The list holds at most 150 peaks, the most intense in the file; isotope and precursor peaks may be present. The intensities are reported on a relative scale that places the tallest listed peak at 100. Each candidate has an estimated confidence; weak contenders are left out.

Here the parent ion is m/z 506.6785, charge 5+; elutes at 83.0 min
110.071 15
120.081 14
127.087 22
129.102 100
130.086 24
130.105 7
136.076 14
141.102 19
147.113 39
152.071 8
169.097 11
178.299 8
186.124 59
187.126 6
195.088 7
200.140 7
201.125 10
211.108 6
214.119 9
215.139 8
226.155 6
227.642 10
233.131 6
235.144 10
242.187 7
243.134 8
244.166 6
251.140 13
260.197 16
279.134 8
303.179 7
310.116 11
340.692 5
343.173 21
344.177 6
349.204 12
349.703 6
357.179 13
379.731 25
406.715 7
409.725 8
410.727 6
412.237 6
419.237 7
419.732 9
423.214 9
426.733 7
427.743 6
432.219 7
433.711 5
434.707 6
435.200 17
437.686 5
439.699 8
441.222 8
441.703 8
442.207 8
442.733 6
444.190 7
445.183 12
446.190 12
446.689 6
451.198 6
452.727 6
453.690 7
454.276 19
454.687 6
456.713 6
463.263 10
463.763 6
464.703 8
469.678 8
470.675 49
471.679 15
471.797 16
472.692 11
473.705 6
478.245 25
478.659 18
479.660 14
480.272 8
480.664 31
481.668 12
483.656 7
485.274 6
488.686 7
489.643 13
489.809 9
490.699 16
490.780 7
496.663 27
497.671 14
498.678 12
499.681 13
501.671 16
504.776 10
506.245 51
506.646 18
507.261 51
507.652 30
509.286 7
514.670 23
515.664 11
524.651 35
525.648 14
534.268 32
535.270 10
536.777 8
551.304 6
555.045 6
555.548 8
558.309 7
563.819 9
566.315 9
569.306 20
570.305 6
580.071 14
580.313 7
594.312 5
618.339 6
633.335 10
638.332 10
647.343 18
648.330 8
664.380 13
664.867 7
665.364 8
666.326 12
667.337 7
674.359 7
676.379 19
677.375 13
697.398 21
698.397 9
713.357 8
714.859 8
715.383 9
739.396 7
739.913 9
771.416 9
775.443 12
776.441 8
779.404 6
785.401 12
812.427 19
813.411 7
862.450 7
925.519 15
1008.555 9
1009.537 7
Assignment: NVVYRDLKLENLM[Oxidation]LDKDGHIK
Confidence: secure
Chemical formula: C111H185N31O34S | Bonds covered: 12 of 20 | Protein match: RAC-alpha serine/threonine-protein kinase (AKT1, P31749) | Residues: 269-289 | Order not shown by the fragments: N1-V2, V3-R5, D6-K8, E10-L12, G18-H19
Interpreted peaks: 147.11: y1, 260.20: y2, 454.28: y4, 227.64: y4²⁺, 569.31: y5, 697.40: y6, 349.20: y6²⁺, 812.43: y7, 406.72: y7²⁺, 925.52: y8, 463.26: y8²⁺, 536.78: y9²⁺, 714.86: y12²⁺, 771.42: y13²⁺, 633.34: y16³⁺, 214.12: b2, 129.10: y1-H2O, 130.09: y1-NH3, 242.19: y2-H2O, 551.30: y5-H2O, 340.69: y6-NH3²⁺, 1008.56: y9-CH4SO, 504.78: y9-CH4SO²⁺, 186.12: a2, 310.12: int. DGH, 357.18: int. LEN, 419.24: int. VYR, 435.20: int. YRD, 485.27: int. KLEN, 534.27: int. VYRD, 110.07: Imm-H, 136.08: Imm-Y, 130.11: y1-H2O 13C, 187.13: a2 13C, 349.70: y6²⁺ 13C, 463.76: y8²⁺ 13C, 535.27: int. VYRD 13C, 570.31: y5 13C, 698.40: y6 13C

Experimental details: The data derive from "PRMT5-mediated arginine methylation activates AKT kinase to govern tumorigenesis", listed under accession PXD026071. The sample was sourced from Homo sapiens. Conditions of this sample: strain: HEK293T; material: cells; genotype: HA-AKT1 overexpression; time: 48 h post transfection; extract: HA immunoprecipitation, AKT1 gel band. For digestion, trypsin was used. Tandem mass spectra were obtained on Orbitrap Fusion Lumos by means of HCD fragmentation.